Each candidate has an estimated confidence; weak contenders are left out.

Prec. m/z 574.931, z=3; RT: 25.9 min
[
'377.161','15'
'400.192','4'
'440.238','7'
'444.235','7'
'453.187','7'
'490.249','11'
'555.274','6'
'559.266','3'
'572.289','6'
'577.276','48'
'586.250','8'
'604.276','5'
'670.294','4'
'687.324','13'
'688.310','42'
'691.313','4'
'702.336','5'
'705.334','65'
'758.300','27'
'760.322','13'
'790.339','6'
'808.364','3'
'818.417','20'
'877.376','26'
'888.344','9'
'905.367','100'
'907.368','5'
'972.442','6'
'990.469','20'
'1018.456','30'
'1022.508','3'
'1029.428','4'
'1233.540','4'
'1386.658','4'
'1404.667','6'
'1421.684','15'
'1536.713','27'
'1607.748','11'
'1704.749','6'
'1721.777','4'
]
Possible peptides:
- EFAQTQLAEQGEESR (tentative)
Neutral mass: 1721.771 Da
Annotated peaks: y(8) = 905.367 | y(8)++ = 453.187 | y(12)++ = 688.310 | b(5) = 577.276 | b(6) = 705.334 | b(7) = 818.417 | b(9) = 1018.456 | y(8)-NH3 = 888.344 | b(5)-H2O = 559.266 | b(6)-H2O = 687.324 | a(9) = 990.469

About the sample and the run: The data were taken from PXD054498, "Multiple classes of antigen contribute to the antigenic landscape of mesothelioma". In terms of species, the sample is from Homo sapiens. The sample: material: pleural effusion cells; clinical group: epithelioid malignant pleural mesothelioma; extract: HLA class I peptides (W6/32 immunoprecipitation). These peptides were analyzed without prior protease digestion. Measurements were performed with Bruker Daltonics timsTOF series as the instrument.